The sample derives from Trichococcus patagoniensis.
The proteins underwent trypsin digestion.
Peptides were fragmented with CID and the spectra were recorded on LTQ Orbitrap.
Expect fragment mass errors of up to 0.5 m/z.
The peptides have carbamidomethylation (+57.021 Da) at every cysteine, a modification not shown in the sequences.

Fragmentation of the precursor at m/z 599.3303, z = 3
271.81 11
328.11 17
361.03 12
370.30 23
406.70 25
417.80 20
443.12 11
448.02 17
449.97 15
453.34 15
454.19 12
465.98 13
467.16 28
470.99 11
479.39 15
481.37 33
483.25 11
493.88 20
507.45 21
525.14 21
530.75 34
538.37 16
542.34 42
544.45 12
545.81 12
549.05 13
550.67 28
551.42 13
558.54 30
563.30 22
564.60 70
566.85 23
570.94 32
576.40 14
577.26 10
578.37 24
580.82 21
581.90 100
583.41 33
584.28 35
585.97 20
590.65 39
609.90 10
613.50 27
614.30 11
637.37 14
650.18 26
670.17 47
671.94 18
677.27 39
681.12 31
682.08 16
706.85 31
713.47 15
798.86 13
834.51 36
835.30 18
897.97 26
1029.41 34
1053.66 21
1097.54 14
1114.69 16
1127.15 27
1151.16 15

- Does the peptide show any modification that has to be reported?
  Nope.

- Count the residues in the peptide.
  16 residues long.

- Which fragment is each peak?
  493.88 y4; 1029.41 y9; 613.50 y11(2+) +VP; 834.51 y15(2+); 570.94 b5; 670.17 b6 +V; 449.97 y8(2+) or b8(2+)

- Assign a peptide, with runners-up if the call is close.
    KSLIEVPMSESTIPHK, probability 99%

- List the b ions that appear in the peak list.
  b5 and b6.